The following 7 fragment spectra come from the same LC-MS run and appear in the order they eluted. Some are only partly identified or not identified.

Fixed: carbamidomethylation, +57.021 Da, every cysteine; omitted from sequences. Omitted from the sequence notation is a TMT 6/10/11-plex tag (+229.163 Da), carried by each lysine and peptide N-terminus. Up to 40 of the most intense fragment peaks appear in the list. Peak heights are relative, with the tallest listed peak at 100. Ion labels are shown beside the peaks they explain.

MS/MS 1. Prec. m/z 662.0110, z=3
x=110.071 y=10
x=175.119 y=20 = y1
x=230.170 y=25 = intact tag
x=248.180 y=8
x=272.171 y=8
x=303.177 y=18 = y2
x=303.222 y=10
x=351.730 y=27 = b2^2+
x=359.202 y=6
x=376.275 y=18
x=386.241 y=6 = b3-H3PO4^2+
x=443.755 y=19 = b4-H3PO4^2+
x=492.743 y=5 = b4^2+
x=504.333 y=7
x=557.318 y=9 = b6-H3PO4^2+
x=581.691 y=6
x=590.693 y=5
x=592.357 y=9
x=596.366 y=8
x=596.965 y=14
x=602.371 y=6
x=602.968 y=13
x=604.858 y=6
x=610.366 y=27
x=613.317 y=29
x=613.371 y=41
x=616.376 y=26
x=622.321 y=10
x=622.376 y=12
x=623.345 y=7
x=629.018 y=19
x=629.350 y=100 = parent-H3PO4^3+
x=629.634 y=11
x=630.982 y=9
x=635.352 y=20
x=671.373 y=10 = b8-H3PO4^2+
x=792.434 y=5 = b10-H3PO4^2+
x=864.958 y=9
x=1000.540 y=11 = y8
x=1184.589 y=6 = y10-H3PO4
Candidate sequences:
- KN[+0.9840]S[+79.9663]DVQVEIEQR	leaning

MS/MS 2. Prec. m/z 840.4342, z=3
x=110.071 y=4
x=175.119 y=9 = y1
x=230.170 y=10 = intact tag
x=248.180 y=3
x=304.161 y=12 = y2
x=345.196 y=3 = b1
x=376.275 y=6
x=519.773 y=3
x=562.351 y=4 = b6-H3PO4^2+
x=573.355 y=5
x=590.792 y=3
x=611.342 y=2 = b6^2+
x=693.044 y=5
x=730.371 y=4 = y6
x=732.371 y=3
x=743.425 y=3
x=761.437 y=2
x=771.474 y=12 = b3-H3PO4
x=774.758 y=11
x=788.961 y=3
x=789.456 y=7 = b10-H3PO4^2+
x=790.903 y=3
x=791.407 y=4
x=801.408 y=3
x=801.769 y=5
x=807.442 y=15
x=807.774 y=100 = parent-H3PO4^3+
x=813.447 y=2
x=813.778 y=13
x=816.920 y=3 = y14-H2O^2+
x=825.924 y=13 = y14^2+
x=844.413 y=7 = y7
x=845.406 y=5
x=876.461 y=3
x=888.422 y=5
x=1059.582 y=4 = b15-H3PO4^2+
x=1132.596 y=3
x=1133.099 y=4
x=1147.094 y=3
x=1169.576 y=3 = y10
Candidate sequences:
- DKS[+79.9663]PVRQ[+0.9840]PIDNLSPEER	fairly confident
Formula: C99[13C]8H178N27[15N]2O38P

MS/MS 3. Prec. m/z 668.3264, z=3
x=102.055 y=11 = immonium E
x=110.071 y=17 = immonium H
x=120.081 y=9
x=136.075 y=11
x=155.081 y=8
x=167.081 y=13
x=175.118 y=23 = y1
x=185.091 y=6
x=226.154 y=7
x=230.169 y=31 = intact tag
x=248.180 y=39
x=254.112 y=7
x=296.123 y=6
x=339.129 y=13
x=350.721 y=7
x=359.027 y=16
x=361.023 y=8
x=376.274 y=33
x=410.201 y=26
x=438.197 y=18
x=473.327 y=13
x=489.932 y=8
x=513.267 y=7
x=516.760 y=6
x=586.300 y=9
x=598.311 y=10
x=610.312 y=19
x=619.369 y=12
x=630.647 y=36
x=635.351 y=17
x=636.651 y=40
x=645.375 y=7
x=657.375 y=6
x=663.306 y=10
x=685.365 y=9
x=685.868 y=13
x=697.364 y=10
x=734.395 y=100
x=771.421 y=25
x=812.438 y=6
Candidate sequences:
- PESDHGGVT[+79.9663]LSPEGRR	doubtful
- DSPGVPPS[+79.9663]ANAHQLFR at M+1	doubtful

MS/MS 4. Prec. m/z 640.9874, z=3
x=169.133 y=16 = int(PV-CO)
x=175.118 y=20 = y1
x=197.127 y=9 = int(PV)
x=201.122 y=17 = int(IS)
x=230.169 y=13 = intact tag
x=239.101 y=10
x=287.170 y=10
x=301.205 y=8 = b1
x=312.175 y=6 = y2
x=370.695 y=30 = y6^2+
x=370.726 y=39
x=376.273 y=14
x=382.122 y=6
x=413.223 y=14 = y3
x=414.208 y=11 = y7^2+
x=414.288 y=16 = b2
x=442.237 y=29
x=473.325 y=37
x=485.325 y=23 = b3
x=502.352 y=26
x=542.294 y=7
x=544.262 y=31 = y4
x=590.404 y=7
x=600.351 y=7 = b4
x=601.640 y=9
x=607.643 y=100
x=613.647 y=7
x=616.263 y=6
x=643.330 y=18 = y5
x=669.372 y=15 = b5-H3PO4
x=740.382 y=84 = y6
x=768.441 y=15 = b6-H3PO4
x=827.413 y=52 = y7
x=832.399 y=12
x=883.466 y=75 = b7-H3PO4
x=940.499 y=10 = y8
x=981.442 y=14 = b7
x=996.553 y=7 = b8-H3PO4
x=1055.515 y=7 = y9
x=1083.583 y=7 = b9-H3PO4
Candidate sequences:
- AIAN[+0.9840]S[+79.9663]VDISPVMTHR	fairly confident
Formula: C76[13C]4H135N21[15N]O28PS

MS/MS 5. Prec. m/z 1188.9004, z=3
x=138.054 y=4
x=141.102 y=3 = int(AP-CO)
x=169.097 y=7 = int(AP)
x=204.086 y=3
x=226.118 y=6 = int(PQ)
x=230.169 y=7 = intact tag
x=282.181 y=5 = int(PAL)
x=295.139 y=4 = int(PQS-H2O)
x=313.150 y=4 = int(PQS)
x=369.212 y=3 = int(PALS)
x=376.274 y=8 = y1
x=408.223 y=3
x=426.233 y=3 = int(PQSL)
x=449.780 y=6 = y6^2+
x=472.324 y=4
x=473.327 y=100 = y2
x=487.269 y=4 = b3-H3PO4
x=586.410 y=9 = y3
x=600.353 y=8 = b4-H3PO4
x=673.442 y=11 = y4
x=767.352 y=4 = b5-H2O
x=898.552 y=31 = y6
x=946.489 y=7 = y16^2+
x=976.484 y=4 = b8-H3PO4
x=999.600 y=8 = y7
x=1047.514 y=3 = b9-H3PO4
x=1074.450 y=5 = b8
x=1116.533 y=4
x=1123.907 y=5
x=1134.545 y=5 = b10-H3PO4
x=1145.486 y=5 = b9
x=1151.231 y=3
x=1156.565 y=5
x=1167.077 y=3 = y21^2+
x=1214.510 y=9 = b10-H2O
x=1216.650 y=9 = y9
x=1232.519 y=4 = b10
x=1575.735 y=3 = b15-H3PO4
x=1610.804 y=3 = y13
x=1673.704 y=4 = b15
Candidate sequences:
- TSS[+79.9663]ISSSN[+0.9840]ASPSEGAPALSGSYGCTPQSLPK	fairly confident
Formula: C141[13C]8H241N36[15N]2O58PS

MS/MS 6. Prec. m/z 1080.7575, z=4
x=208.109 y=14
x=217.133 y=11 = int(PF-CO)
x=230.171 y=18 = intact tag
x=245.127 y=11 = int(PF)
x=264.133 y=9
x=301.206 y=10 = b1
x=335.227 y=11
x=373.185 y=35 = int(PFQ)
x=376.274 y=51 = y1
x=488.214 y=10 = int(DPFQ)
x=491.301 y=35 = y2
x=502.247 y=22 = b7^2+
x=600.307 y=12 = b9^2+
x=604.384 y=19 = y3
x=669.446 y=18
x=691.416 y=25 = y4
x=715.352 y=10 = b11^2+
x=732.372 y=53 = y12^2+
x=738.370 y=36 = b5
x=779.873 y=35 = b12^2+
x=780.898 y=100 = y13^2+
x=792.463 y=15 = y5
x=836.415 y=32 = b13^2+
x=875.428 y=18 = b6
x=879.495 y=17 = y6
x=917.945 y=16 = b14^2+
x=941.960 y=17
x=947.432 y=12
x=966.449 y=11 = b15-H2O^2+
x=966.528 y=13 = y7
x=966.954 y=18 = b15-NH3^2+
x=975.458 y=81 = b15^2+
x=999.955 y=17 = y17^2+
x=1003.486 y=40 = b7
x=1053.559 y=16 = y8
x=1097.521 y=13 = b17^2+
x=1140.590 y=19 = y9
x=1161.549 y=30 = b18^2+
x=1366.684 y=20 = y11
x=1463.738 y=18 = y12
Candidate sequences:
- AHQGN[+0.9840]HQPVTEELYDPFQPS[+79.9663]SSPPPESSSSTSLDK	leaning
- AHQ[+0.9840]GNHQPVTEELYDPFQPS[+79.9663]SSPPPESSSSTSLDK	doubtful

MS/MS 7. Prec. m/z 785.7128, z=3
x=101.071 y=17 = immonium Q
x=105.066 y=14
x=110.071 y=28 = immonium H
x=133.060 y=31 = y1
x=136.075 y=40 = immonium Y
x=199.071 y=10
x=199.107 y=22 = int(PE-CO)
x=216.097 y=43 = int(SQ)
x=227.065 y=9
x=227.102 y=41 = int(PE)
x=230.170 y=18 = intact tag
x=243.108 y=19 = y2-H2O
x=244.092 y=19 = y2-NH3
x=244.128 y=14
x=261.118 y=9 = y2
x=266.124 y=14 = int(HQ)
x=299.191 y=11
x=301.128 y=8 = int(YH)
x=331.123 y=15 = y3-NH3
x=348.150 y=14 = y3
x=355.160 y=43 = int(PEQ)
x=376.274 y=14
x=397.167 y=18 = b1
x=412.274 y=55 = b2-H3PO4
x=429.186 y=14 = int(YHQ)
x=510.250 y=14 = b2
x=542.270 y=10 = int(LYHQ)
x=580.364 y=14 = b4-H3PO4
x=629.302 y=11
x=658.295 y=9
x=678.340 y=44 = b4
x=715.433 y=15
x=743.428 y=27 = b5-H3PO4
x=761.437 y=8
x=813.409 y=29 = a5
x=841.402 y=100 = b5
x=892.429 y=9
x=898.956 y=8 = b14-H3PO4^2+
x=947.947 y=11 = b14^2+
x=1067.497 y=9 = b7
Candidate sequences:
- S[+79.9663]LPAYPEQASLYHQISQN	confident
Formula: C99[13C]4H157N25[15N]O35P

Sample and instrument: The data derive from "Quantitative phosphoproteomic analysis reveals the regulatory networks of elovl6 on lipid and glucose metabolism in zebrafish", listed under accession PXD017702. Sampled organism(s): Danio rerio. The study asks how loss of the fatty acid elongase elovl6 rewires lipid and glucose metabolism in zebrafish liver. Livers of wild-type and elovl6 knockout fish (three fish pooled per sample, three samples per genotype) were analysed by transcriptomics, TMT proteomics and TMT phosphoproteomics. These runs are high-pH fractions of one TMT-labelled, phosphopeptide-enriched pool holding both genotypes. Sample details: material: liver; extract: IMAC phosphopeptide enrichment; tmt mix: wild type and elovl6 knockout livers. Proteins were digested with trypsin. Precursors were fragmented using HCD; instrument: Q Exactive Plus.